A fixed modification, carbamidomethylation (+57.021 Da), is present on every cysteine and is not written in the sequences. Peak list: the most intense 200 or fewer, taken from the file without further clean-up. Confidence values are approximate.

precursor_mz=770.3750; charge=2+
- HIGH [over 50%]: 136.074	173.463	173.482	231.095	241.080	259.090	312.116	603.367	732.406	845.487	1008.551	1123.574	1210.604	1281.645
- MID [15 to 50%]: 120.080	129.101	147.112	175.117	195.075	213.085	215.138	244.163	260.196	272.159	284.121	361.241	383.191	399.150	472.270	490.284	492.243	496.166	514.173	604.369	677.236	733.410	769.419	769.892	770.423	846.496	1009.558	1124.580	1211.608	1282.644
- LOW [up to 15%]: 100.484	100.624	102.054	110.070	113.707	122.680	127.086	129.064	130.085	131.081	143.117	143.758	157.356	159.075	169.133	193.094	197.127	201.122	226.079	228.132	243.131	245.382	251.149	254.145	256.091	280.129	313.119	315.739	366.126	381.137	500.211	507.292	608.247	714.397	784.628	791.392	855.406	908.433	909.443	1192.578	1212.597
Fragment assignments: y1 +K 147.112; y2 +I 260.196; y3 +T 361.241; y4 +E 490.284; y5 +L 603.367; y6 +E 732.406; y7 +L 845.487; y8 +Y 1008.551; y9 +D 1123.574; y10 +S 1210.604; y11 +A 1281.645; b2 +EE 259.090; y1-H2O 129.101; y1-NH3 130.085; y4-H2O 472.270; y6-H2O 714.397; b2-H2O 241.080; b3-H2O 312.116; b4-H2O 399.150; b5-H2O 514.173; b6-H2O 677.236; a1 102.054; a2 231.095; int. AS-CO 131.081; int. AS 159.075; int. TI-H2O 197.127; int. TI 215.138; int. LE 243.131; int. SDY 366.126; imm Y 136.074; b3-H2O iso1 313.119; y5 iso1 604.369; y6 iso1 733.410; y7 iso1 846.496; y8 iso1 1009.558; y9 iso1 1124.580; y10 iso1 1211.608; y11 iso1 1282.644
Peptide matches:
#1 EEASDYLELETIK - almost certain, 99%
Modifications: none | Molecular formula: C67H106N14O27 | Error: +0.2 ppm | Bond coverage: 11 of 12 | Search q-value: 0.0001 | Measured neutral mass: 1538.735 Da | Order not fixed by the main ion series: none

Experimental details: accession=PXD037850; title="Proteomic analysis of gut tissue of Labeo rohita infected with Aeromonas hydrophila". Sampled organism(s): Labeo rohita. Experimental condition: material: intestine tissue; treatment: vehicle (PBS injection); time: 48 hours post infection. Digestion protease: trypsin. MS/MS on Orbitrap Fusion, fragmentation by HCD.